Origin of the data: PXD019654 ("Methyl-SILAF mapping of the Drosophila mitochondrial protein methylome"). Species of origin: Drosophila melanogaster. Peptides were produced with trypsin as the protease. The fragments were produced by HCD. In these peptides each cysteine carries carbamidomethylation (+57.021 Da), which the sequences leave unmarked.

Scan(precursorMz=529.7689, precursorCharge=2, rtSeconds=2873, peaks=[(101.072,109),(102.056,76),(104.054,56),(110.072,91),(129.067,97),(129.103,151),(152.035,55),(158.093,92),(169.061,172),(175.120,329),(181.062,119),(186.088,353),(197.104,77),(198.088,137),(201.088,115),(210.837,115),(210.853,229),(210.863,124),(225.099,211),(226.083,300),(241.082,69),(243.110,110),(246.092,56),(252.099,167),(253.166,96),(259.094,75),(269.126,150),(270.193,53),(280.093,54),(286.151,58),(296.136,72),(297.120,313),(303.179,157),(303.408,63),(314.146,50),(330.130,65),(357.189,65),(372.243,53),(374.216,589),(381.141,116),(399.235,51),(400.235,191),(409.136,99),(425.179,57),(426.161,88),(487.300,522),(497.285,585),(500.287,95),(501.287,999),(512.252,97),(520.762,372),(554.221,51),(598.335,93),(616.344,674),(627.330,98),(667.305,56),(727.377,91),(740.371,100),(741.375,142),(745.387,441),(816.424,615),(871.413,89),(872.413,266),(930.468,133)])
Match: QNAEEIAQR
How sure: 0.99
Not ruled out: none close
PTMs: none
Elemental formula: C42H71N15O17
Calculated mass: 1057.5152 Da
Precursor mass error: +7.6 ppm
Explained intensity: 56%
Protein match: NAD kinase 2, mitochondrial (Nadk2, A0A0B4KEG0)
Precursor neutral mass: 1057.523 Da
Marked peaks: 101.072 -> a1 | 102.056 -> immonium E | 158.093 -> y1-17 | 175.120 -> y1 | 186.088 -> internal-NA | 201.088 -> internal-AE | 225.099 -> b2-18 | 226.083 -> b2-17 | 241.082 -> internal-EE-18 | 243.110 -> b2 | 259.094 -> internal-EE | 286.151 -> a3 | 296.136 -> b3-18 | 297.120 -> b3-17 | 303.179 -> y2 | 314.146 -> b3 | 330.130 -> internal-AEE | 357.189 -> y3-17 | 374.216 -> y3 | 425.179 -> b4-18 | 426.161 -> b4-17 | 487.300 -> y4 | 520.762 -> prec-18^2 | 554.221 -> b5-18 | 598.335 -> y5-18 | 616.344 -> y5 | 667.305 -> b6-18 | 727.377 -> y6-18 | 745.387 -> y6 | 816.424 -> y7 | 930.468 -> y8